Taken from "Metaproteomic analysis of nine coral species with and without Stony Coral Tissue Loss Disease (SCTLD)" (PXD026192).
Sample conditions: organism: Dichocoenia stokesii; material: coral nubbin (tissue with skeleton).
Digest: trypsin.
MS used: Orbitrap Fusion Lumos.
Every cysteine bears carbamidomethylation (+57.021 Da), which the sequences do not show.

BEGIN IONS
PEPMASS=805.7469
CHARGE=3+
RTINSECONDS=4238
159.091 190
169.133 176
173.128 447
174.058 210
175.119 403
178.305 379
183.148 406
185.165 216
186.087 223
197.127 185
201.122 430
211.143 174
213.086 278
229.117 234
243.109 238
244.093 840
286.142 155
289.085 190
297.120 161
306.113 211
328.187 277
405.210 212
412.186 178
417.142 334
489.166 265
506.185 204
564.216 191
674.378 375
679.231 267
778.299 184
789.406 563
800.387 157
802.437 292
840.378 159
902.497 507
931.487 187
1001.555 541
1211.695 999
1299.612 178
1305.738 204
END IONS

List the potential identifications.
[+42.0106]-MDQFDVIANQPIVIDNGSGVIK [confident, 99%]

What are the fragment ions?
b1 = 174.06, b2 = 289.09, internal-DVI = 328.19, b3 = 417.14, internal-DQFD = 506.19, b4 = 564.22, y7 = 674.38, b5 = 679.23, b6 = 778.30, y8 = 789.41, y9 = 902.50, y10 = 1001.56, y12 = 1211.70

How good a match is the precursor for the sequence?
The deviation from the calculated m/z of 805.7457 is +1.5 ppm.

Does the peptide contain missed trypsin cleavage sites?
Zero missed sites.

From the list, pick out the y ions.
y7, y8, y9, y10 and y12.